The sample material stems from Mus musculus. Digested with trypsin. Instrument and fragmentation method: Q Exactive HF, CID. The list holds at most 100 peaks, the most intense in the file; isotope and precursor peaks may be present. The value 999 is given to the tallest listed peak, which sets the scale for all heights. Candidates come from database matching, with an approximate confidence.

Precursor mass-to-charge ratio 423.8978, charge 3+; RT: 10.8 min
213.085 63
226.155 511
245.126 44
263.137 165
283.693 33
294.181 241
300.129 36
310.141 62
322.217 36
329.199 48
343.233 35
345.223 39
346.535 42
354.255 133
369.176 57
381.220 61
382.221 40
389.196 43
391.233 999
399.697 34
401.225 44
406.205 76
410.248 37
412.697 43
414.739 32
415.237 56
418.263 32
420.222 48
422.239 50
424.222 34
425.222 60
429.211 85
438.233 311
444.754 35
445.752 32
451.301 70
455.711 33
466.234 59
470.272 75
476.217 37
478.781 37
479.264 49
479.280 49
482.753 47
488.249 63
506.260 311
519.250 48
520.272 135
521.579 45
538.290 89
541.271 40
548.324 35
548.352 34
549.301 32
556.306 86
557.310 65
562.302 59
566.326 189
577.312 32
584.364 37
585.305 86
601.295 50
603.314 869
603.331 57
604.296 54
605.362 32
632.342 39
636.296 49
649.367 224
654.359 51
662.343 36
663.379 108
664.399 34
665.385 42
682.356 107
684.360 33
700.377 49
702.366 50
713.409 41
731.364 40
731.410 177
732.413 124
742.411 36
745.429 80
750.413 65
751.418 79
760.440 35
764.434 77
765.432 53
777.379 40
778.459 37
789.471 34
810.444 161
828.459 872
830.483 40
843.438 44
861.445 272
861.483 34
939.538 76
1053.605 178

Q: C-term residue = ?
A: Lysine, symbol K.

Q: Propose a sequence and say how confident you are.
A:
  ESPKPKPDPFK	very high, 99%

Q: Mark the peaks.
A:
| m/z | ion |
|---|---|
| 294.181 | y2 |
| 391.233 | y3 |
| 506.260 | y4 |
| 603.314 | y5 |
| 731.410 | y6 |
| 828.459 | y7 |
| 414.739 | y7^2+ |
| 478.781 | y8^2+ |
| 1053.605 | y9 |
| 764.434 | b7 |
| 562.302 | b10^2+ |
| 488.249 | y4-H2O |
| 585.305 | y5-H2O |
| 713.409 | y6-H2O |
| 810.444 | y7-H2O |
| 939.538 | y8-NH3 |
| 470.272 | y8-NH3^2+ |
| 649.367 | b6-H2O |
| 861.445 | b8-H2O |
| 213.085 | int(PD) |
| 226.155 | int(PK) |
| 245.126 | int(PF) |
| 310.141 | int(PDP) |
| 438.233 | int(PKPD) |
| 451.301 | int(PKPK) |
| 548.352 | int(PKPKP) |
| 663.379 | int(PKPKPD) |
| 682.356 | int(PKPDPF) |
| 732.413 | y6 isotope |
| 765.432 | b7 isotope |

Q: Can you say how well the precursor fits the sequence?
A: The theoretical m/z is 423.8994, which gives an error of -3.9 ppm.

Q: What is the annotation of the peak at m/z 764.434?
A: The annotation at m/z 764.434 is b7, which stands for the first 7 residues (ESPKPKP), charge 1+.

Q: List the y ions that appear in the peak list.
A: y2, y3, y4, y5, y6, y7, y8 and y9.